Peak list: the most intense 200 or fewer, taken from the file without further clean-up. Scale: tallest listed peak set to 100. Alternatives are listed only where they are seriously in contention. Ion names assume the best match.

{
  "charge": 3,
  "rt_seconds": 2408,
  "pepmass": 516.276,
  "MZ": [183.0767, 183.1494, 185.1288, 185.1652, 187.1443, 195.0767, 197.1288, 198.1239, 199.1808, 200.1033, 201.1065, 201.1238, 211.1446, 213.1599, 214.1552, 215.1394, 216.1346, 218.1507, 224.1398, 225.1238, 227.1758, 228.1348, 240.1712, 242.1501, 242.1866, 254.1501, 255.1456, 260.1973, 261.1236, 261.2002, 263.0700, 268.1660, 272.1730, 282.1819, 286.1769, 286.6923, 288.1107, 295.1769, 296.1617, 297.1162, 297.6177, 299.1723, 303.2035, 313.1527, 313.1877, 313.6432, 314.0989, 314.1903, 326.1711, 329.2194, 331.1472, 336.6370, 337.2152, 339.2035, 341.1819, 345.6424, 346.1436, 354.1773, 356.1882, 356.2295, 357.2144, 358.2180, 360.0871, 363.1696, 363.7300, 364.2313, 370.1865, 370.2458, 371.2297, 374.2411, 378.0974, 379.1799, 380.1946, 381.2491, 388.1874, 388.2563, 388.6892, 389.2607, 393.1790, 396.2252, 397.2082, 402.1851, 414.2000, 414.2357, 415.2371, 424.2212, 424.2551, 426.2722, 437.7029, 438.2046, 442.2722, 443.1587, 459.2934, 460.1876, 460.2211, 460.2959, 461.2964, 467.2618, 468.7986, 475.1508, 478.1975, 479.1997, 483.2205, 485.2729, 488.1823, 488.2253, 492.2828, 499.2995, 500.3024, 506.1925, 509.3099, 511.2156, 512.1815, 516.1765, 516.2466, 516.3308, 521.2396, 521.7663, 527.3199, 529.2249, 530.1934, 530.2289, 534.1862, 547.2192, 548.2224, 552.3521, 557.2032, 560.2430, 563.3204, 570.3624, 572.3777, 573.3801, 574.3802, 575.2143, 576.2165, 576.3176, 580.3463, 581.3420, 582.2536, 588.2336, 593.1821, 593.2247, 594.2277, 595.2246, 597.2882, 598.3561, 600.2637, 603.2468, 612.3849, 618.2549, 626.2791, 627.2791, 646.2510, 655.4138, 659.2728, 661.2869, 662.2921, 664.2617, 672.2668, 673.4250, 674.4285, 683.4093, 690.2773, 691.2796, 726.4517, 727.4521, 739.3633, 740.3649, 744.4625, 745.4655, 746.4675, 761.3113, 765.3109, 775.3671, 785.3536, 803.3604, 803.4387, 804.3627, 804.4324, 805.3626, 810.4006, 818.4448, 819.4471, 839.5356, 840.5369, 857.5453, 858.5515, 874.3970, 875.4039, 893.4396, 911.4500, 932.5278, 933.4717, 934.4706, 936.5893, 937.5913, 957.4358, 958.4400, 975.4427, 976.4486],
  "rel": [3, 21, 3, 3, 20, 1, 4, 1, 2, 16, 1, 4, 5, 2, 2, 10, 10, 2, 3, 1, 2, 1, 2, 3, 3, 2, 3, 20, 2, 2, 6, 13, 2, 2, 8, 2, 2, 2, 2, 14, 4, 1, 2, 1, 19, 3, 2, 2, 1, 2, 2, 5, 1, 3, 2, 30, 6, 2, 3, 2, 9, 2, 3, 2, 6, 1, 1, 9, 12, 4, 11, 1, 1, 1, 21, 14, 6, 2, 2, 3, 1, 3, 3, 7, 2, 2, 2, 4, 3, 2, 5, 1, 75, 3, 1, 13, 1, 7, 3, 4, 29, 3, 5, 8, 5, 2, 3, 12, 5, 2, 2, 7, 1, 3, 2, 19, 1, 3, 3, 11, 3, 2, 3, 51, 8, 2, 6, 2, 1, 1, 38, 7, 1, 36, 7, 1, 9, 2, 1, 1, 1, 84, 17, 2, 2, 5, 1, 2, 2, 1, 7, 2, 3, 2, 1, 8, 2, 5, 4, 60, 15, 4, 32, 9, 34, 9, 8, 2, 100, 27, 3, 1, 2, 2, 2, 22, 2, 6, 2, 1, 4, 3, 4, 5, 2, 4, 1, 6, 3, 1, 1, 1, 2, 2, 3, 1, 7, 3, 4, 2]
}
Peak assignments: y2 +LK (260.1973), y3 +Q (388.2563), y4 +A (459.2934), y5 +I (572.3777), y5^2 (286.6923), y6 +T (673.4250), y6^2 (337.2152), y7 +A (744.4625), y8 +I (857.5453), b2 +SK (216.1346), b3 +M[Oxidation] (363.1696), b4 +D (478.1975), b5 +D (593.2247), b5^2 (297.1162), b6 +P (690.2773), b6^2 (345.6424), b7 +I (803.3604), b7^2 (402.1851), b8 +A (874.3970), b8^2 (437.7029), b9 +T (975.4427), b9^2 (488.2253), y2-H2O (242.1866), y3-H2O (370.2458), y3-NH3 (371.2297), y6-H2O (655.4138), y7-H2O (726.4517), y7-H2O^2 (363.7300), y8-H2O (839.5356), y9-H2O (936.5893), y9-H2O^2 (468.7986), b2-H2O (198.1239), b3-CH4SO (299.1723), b4-CH4SO (414.2000), b4-H2O (460.1876), b5-CH4SO (529.2249), b5-H2O (575.2143), b5-H2O^2 (288.1107), b6-CH4SO (626.2791), b6-H2O (672.2668), b6-H2O^2 (336.6370), b7-CH4SO (739.3633), b7-H2O (785.3536), b7-H2O^2 (393.1790), b8-CH4SO (810.4006), b9-CH4SO (911.4500), b9-H2O (957.4358), a7 (775.3671), internal-PI-CO (183.1494), internal-IA (185.1288), internal-TI-CO (187.1443), internal-TI-H2O (197.1288), internal-AQ (200.1033), internal-PI (211.1446), internal-QL-CO (214.1552), internal-TI (215.1394), internal-QL (242.1501), internal-M[Oxidation]D (263.0700), internal-IAT-H2O (268.1660), internal-PIA (282.1819), internal-IAT (286.1769), internal-IAQ (313.1877), internal-DPI (326.1711), internal-ATIA (357.2144), internal-M[Oxidation]DD (378.0974), internal-DPIA (397.2082), internal-TIAQ (414.2357), internal-IAQL (426.2722), internal-M[Oxidation]DDP (475.1508), internal-KM[Oxidation]DD (506.1925), internal-AQ 13C (201.1065), y2 13C (261.2002), b5^2 13C (297.6177), internal-IAQ 13C (314.1903), b6^2 13C (346.1436), internal-ATIA 13C (358.2180), y7-H2O^2 13C (364.2313), y3 13C (389.2607), internal-TIAQ 13C (415.2371), b8^2 13C (438.2046), y4 13C (460.2959), y4 13C2 (461.2964), b4 13C (479.1997), b5-CH4SO 13C (530.2289), y5 13C (573.3801), y5 13C2 (574.3802), b5-H2O 13C (576.2165), b5 13C (594.2277), b6-CH4SO 13C (627.2791), y6 13C (674.4285), b6 13C (691.2796), y7-H2O 13C (727.4521), b7-CH4SO 13C (740.3649), y7 13C (745.4655), y7 13C2 (746.4675), b7 13C (804.3627), b7 13C2 (805.3626), y8-H2O 13C (840.5369), y8 13C (858.5515), b8 13C (875.4039), y9-H2O 13C (937.5913), b9-H2O 13C (958.4400), b9 13C (976.4486)
Peptide candidates:
1. SKM[Oxidation]DDPIATIAQLK (high)
Modifications: oxidation on M3; Elemental formula: C66H115N17O23S; Calculated mass: 1545.8072 Da; Explained intensity: 75%; Backbone bonds with an ion: 11 of 13; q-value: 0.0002; From protein: Aconitate hydratase B (acn, Q8KEY9); Position in protein: 207-220; Precursor neutral mass: 1545.806 Da; Order taken from the database: S1-K2, L13-K14

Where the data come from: Derived from Chlorobaculum tepidum TLS. Sample details: material: extracellular sulfur globules; time: 40 hours post incubation. The peptides result from digestion with trypsin. Spectra were acquired by HCD fragmentation.